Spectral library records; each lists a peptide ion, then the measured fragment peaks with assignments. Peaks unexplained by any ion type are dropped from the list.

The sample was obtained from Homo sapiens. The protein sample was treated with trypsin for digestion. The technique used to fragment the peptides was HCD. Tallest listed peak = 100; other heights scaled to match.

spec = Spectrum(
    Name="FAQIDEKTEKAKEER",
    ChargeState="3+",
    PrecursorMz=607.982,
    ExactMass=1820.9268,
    mzs=[101.07, 120.08, 158.09, 175.12, 191.12, 200.10, 219.11, 304.16, 316.68, 347.17, 495.77, 535.28, 558.96, 559.82, 561.30, 602.32, 624.33, 632.34, 672.85, 681.84, 738.39, 760.43, 793.42, 793.91, 802.42, 837.94, 990.54],
    intensities=[18, 78, 4, 17, 50, 7, 29, 15, 5, 32, 8, 23, 41, 10, 8, 8, 30, 16, 5, 70, 100, 8, 18, 49, 65, 47, 6],
    label=["imm Q", "imm F", "y1-17", "y1", "a2", "int. AQ", "b2", "y2", "y5^2", "b3", "y8^2", "y13^3", "y14^3", "y9^2", "y4", "prec-17^3", "y10^2", "y5", "y11-18^2", "y11^2", "y12^2", "y6", "y13-18^2", "y13-17^2", "y13^2", "y14^2", "y8"]
)
ID confidence: 99%

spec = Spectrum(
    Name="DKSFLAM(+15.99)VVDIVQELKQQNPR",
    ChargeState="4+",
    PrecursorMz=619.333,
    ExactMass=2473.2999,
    mzs=[120.08, 175.12, 201.12, 219.08, 226.12, 228.13, 229.12, 244.13, 272.17, 328.19, 386.22, 405.20, 454.73, 478.23, 514.27, 561.81, 562.30, 570.81, 591.31, 642.33, 662.35, 676.89, 725.89, 734.40, 745.39, 770.43, 775.42, 783.93, 809.39, 833.47, 883.51, 906.98, 908.46, 1012.55, 1122.55, 1140.61],
    intensities=[7, 5, 12, 5, 7, 5, 8, 4, 11, 8, 7, 25, 5, 5, 7, 7, 16, 15, 12, 20, 32, 21, 6, 100, 9, 13, 4, 58, 26, 29, 9, 5, 16, 12, 5, 10],
    label=["imm F", "y1", "int. DI-28", "int. AM(+15.99)", "b2-18", "int. VQ", "int. DI", "b2", "y2", "int. VDI", "y3", "b7^2", "b8^2", "b4", "y4", "y9-18^2", "y9-17^2", "y9^2", "b5", "y5", "b6", "y11^2", "y12-17^2", "y12^2", "b7-64", "y6", "y13-17^2", "y13^2", "b7", "y14^2", "y7", "y15^2", "b8", "y8", "b10", "y9"]
)
ID confidence: 99%

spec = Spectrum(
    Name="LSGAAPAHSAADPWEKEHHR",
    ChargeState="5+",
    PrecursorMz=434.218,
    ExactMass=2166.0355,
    mzs=[110.07, 117.07, 129.07, 141.10, 145.06, 159.09, 169.10, 173.13, 175.12, 201.12, 216.10, 225.10, 240.14, 256.15, 284.14, 306.16, 312.18, 353.69, 373.52, 409.21, 418.22, 449.24, 511.25, 533.92, 534.26, 559.78, 578.28, 589.95, 590.29, 613.63, 613.97, 706.38, 731.85, 732.35, 800.38, 800.88, 835.42, 1118.56],
    intensities=[34, 15, 19, 7, 27, 13, 8, 28, 29, 16, 22, 7, 12, 11, 12, 9, 15, 10, 19, 8, 7, 25, 17, 10, 13, 100, 22, 17, 28, 10, 15, 22, 14, 14, 7, 8, 22, 10],
    label=["imm H", "int. SG-28", "int. GA", "int. AP-28", "int. SG", "imm W", "int. AP", "a2", "y1", "b2", "int. SGA", "int. HS", "b3-18", "int. PW-28", "int. PW", "int. PAH", "y2", "y5^2", "y8^3", "y6-18^2", "y6^2", "y3", "y7^2", "y13^3", "y13^3 13C", "y8^2", "y4", "y15^3", "y15^3 13C", "y16^3", "y16^3 13C", "y5", "y12^2", "y12^2 13C", "y13^2", "y13^2 13C", "y6", "y8"]
)
ID confidence: 99%